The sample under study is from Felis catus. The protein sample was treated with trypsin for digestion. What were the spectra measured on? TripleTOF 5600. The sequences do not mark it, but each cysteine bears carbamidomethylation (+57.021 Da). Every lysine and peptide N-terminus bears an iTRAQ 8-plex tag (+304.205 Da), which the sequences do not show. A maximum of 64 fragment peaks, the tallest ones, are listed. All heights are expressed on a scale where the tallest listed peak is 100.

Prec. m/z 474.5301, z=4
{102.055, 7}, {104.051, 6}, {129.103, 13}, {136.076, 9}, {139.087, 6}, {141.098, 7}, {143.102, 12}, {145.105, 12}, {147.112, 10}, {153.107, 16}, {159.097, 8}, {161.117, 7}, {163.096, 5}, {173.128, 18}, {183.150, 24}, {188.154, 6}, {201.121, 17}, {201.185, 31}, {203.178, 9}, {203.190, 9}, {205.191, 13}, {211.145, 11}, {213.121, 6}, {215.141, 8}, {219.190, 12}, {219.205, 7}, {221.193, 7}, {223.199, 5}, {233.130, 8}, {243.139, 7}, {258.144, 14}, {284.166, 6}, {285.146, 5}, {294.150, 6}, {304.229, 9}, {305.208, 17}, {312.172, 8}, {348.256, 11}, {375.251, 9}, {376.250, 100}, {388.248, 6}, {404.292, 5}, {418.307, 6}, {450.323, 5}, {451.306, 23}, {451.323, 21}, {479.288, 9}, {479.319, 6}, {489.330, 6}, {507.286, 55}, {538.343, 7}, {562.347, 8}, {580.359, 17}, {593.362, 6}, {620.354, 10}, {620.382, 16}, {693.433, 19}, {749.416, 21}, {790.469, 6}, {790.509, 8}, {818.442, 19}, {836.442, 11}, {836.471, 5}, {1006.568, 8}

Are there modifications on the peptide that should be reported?
No reportable modification.

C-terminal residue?
K, lysine.

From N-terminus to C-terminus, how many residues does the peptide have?
12 amino acid residues.

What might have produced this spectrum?
AMLESIGVPLEK
Confidence in the match: secure, 99%

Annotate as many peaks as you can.
376.25 -> b1, 507.29 -> b2, 183.15 -> int PL-CO, 451.32 -> y1, 749.42 -> b4, 818.44 -> b5-H2O, 693.43 -> y3, 173.13 -> int SI-CO, 580.36 -> y2, 201.12 -> int SI, 620.38 -> b3, 258.14 -> int SIG, 836.44 -> b5, 211.15 -> int PL, 348.26 -> a1, 479.29 -> a2, 790.51 -> y4, 1006.57 -> b7, 562.35 -> y2-H2O, 102.06 -> immonium E, 104.05 -> immonium M

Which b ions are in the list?
b1, b2, b3, b4, b5 and b7.

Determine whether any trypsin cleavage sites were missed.
None were missed.

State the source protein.
Tyrosine--tRNA ligase (YARS1, A0ABI8AN20), residues 139 to 150.